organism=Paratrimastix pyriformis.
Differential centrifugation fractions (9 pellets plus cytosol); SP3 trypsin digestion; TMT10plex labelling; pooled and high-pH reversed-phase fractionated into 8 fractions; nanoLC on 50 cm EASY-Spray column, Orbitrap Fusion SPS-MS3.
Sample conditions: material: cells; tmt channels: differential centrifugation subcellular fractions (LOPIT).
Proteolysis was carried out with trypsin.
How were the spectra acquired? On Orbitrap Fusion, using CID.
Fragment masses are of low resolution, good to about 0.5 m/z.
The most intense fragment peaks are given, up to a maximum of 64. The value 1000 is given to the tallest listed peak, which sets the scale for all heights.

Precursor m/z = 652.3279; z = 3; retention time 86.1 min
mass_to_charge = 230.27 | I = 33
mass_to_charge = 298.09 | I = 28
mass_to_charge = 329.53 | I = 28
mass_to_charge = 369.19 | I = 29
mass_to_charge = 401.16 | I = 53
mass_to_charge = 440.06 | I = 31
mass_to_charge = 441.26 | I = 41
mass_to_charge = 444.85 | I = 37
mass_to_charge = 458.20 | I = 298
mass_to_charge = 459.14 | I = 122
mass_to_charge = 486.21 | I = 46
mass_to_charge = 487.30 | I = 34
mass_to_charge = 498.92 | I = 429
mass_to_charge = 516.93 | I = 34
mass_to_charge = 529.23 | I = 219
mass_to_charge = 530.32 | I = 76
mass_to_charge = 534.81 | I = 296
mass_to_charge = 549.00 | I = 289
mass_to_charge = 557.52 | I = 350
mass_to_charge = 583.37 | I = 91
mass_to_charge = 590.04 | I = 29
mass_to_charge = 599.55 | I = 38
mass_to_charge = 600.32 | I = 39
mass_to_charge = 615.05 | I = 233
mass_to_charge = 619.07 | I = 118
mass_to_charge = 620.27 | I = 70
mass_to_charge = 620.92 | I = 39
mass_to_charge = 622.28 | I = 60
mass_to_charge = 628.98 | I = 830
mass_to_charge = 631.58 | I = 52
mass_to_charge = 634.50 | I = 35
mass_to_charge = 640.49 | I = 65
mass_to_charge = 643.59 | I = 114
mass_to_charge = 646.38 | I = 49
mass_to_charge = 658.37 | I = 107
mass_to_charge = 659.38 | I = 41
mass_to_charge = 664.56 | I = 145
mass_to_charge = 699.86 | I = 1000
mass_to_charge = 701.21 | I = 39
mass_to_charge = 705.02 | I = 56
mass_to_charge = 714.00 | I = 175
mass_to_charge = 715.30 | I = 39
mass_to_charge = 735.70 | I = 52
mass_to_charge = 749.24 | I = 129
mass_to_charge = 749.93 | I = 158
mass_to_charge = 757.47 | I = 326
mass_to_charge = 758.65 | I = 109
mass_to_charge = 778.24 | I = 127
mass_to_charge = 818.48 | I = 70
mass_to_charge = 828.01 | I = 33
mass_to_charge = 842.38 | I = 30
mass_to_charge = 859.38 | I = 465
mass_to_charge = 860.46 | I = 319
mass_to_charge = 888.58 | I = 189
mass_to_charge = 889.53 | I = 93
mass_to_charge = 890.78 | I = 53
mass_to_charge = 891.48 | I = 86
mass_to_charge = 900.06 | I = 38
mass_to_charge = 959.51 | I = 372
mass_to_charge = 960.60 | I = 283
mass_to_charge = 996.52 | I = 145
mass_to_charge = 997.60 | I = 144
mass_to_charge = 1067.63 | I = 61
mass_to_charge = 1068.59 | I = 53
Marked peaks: 401.16 is y(3) +PER; 458.20 is y(4) +G; 557.52 is y(5) +V; 859.38 is y(8) +C[Carbamidomethyl]AA; 996.52 is y(9) +H; 498.92 is y(9)++; 1067.63 is y(10) +A; 714.00 is y(13)++ +EVM; 828.01 is y(15)++ +LD; 529.23 is b(3) +[TMT6plex]-ALD; 658.37 is b(4) +E; 757.47 is b(5) +V; 888.58 is b(6) +M; 959.51 is b(7) +A; 549.00 is b(8)++ +H; 628.98 is b(9)++ +C[Carbamidomethyl]; 664.56 is b(10)++ +A; 699.86 is b(11)++ +A; 749.24 is b(12)++ +V; 778.24 is b(13)++ +G; 441.26 is y(4)-NH3; 459.14 is y(4) isotope; 530.32 is b(3) isotope; 659.38 is b(4) isotope; 758.65 is b(5) isotope; 860.46 is y(8) isotope; 889.53 is b(6) isotope; 960.60 is b(7) isotope
Candidate: [TMT6plex]-ALDEVMAHC[Carbamidomethyl]AAVGPER - near certain
Precursor mass error: +0.8 ppm | Bond coverage: 12 of 15 | From protein: Sister chromatid cohesion protein PDS5 B-B (PAPYR_274, A0ABQ8UVB2) | Taxon: Paratrimastix pyriformis | Observed mass: 1953.962 Da | Order taken from the database: L2-D3, P14-R16